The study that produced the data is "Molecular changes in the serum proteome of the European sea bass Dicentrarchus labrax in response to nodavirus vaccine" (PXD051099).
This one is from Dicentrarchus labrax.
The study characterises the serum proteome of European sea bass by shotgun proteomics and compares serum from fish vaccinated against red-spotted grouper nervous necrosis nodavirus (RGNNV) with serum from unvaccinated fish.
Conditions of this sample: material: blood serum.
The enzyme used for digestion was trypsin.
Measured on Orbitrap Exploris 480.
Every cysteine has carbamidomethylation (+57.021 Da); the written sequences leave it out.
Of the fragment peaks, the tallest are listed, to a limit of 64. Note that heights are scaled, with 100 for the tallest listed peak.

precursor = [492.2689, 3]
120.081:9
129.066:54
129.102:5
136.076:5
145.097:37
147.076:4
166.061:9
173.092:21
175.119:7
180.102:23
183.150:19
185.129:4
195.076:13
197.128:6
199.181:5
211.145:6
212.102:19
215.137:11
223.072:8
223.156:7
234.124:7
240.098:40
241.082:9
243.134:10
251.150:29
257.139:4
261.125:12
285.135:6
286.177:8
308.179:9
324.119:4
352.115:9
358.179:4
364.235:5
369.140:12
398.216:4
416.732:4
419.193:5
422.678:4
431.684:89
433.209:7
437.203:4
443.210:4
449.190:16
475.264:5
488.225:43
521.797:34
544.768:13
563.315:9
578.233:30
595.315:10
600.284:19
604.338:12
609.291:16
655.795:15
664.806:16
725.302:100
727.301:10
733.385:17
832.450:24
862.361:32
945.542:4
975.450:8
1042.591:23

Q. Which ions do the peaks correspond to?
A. 604.338 = y5; 733.385 = y6 +E; 832.450 = y7 +V; 416.732 = y7 2+; 945.542 = y8 +I; 1042.591 = y9 +P; 521.797 = y9 2+; 595.315 = y10 2+ +M[+15.9949]; 173.092 = b2 +TA; 286.177 = b3 +L; 433.209 = b4 +M[+15.9949]; 129.102 = y1-H2O; 563.315 = y10-CH4SO 2+; 145.097 = a2

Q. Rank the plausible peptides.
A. TALM[+15.9949]PIVESVRDK 99%
Looks chimeric with: EQEILHFECNR, charge 3, m/z 492.23; its peaks: 175.119 = y1; 449.190 = y3; 578.233 = y4; 725.302 = y5; 862.361 = y6; 975.450 = y7